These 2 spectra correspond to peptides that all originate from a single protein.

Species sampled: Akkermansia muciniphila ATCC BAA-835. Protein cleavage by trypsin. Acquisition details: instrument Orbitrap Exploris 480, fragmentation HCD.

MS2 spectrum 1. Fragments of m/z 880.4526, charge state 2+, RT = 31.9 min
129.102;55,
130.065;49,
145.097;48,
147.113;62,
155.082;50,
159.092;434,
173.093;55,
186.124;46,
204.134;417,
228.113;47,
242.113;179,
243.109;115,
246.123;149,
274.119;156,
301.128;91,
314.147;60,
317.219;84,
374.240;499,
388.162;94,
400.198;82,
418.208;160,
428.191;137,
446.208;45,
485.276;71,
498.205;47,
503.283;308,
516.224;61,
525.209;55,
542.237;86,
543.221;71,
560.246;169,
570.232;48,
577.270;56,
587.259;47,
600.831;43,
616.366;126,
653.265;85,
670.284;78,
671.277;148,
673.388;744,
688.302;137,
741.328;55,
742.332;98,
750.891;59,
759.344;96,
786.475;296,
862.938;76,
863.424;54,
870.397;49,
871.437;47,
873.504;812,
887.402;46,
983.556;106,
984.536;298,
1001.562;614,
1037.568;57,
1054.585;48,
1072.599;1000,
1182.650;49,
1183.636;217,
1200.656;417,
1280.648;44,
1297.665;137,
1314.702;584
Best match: ATSWNQAQSLGLEGLGK (0.99)
Peak identities: 147.113 -> y1; 204.134 -> y2; 317.219 -> y3; 374.240 -> y4; 503.283 -> y5; 616.366 -> y6; 673.388 -> y7; 786.475 -> y8; 873.504 -> y9; 1001.562 -> y10; 1072.599 -> y11; 1200.656 -> y12; 600.831 -> y12^2; 1314.702 -> y13; 750.891 -> y14^2; 173.093 -> b2; 446.208 -> b4; 560.246 -> b5; 688.302 -> b6; 759.344 -> b7; 887.402 -> b8; 129.102 -> y1-18; 186.124 -> y2-18; 485.276 -> y5-18; 983.556 -> y10-18; 984.536 -> y10-17; 1054.585 -> y11-18; 1182.650 -> y12-18; 1183.636 -> y12-17; 1297.665 -> y13-17; 155.082 -> b2-18; 242.113 -> b3-18; 428.191 -> b4-18; 542.237 -> b5-18; 543.221 -> b5-17; 671.277 -> b6-17; 741.328 -> b7-18; 145.097 -> a2; 418.208 -> a4; 243.109 -> internal NQ; 246.123 -> internal SW-28; 274.119 -> internal SW; 301.128 -> internal WN; 314.147 -> internal NQA; 388.162 -> internal SWN; 516.224 -> internal SWNQ; 159.092 -> Imm-W

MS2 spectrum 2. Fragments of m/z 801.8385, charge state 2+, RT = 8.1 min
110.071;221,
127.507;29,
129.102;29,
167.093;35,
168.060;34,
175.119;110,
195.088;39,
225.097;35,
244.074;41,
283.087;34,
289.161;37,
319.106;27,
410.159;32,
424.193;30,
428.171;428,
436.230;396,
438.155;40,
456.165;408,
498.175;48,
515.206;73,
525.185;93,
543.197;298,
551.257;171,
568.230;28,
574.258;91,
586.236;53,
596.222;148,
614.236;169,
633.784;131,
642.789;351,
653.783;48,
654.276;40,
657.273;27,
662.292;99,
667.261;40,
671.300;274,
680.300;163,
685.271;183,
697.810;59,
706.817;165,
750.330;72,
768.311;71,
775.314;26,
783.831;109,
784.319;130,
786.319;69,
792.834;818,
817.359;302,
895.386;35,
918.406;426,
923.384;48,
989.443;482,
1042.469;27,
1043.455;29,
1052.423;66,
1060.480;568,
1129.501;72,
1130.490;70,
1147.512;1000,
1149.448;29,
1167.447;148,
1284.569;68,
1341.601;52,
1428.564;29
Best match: CSAGHSAATHEDFNR (0.99)
Peak identities: 175.119 -> y1; 289.161 -> y2; 436.230 -> y3; 551.257 -> y4; 680.300 -> y5; 817.359 -> y6; 918.406 -> y7; 989.443 -> y8; 1060.480 -> y9; 1147.512 -> y10; 574.258 -> y10^2; 1284.569 -> y11; 642.789 -> y11^2; 1341.601 -> y12; 671.300 -> y12^2; 706.817 -> y13^2; 750.330 -> y14^2; 319.106 -> b4; 456.165 -> b5; 543.197 -> b6; 614.236 -> b7; 685.271 -> b8; 786.319 -> b9; 923.384 -> b10; 1052.423 -> b11; 1167.447 -> b12; 1428.564 -> b14; 662.292 -> y5-18; 1042.469 -> y9-18; 1043.455 -> y9-17; 1129.501 -> y10-18; 1130.490 -> y10-17; 633.784 -> y11-18^2; 697.810 -> y13-18^2; 244.074 -> b3-18; 438.155 -> b5-18; 525.185 -> b6-18; 596.222 -> b7-18; 667.261 -> b8-18; 768.311 -> b9-18; 428.171 -> a5; 515.206 -> a6; 586.236 -> a7; 657.273 -> a8; 895.386 -> a10; 792.834 -> precursor-18^2; 167.093 -> internal GH-28; 195.088 -> internal GH; 225.097 -> internal HS; 110.071 -> Imm-H

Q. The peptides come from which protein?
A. N-acetylglucosamine-6-phosphate deacetylase (Amuc_0948, B2UQP5).

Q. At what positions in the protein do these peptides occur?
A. CSAGHSAATHEDFNR (190-204), ATSWNQAQSLGLEGLGK (335-351).

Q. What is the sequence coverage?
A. Of the 382 residues in the protein, the peptides cover 32, or 8%.